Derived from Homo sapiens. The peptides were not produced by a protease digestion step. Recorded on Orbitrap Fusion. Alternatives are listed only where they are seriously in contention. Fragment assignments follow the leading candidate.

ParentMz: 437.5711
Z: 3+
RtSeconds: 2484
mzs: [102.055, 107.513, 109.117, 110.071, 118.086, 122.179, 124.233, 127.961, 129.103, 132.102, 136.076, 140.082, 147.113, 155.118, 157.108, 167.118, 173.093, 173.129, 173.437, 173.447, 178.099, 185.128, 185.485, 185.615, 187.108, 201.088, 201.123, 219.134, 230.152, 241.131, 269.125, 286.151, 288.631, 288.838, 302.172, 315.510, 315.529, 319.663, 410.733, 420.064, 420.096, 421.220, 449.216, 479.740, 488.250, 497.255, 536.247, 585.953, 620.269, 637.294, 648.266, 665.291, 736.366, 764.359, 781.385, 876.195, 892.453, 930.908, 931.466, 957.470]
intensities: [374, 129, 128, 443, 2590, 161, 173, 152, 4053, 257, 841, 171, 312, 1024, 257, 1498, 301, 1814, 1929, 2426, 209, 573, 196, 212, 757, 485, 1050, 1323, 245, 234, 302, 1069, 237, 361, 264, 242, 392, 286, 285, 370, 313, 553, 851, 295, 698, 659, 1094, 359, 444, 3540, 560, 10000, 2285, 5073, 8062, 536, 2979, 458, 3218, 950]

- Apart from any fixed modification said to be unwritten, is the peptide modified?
  No.

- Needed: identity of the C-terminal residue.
  V = valine.

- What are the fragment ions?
  118.086 = y1, 219.134 = y2, 286.151 = b2, 449.216 = b3, 536.247 = b4, 665.291 = b5, 764.359 = b6, 892.453 = b7, 497.255 = b8++, 201.123 = y2-H2O, 269.125 = b2-NH3, 648.266 = b5-NH3, 488.250 = b8-H2O++, 421.220 = a3, 637.294 = a5, 736.366 = a6, 230.152 = internal-KT, 302.172 = internal-TVT, 102.055 = E immonium, 136.076 = Y immonium

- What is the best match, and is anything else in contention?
  REYSEVKTVTV (0.99)

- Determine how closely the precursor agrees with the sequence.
  The calculated value is m/z 437.5699, and the resulting error is +2.8 ppm.

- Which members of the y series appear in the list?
  y1 and y2.

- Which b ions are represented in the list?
  b2, b3, b4, b5, b6, b7 and b8.